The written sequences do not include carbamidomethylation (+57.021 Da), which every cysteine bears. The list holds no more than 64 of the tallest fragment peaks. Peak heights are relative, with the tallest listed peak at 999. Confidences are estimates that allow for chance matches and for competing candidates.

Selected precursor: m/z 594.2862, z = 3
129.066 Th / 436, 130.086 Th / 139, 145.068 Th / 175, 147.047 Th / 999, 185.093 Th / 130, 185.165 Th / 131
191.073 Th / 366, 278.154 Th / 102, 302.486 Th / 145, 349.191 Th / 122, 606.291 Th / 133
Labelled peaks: {"129.066": "b2", "130.086": "y1-NH3", "278.154": "y2", "349.191": "y3", "606.291": "y5"}
What it could be: {"GADPSLASSEFLQEAMK": "90%"}
Elemental formula: C76H121N19O28S
Calculated monoisotopic mass: 1779.8349 Da
Error: +1.0 ppm
Matched intensity: 32%
Bonds covered: 4 of 16
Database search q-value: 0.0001
Source protein: Alpha-glucoside ABC transporter substrate-binding protein (aglE, A0A4Y3QSK2)
Position in protein: 374-390
Observed mass: 1779.837 Da
Order taken from the database: G1-A2, D3-L12, Q13-E14, M16-K17

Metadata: In terms of species, the sample is from Microbacterium sp. LEw-1055. Enzyme used for proteolysis: trypsin. Acquisition instrument: Q Exactive HF.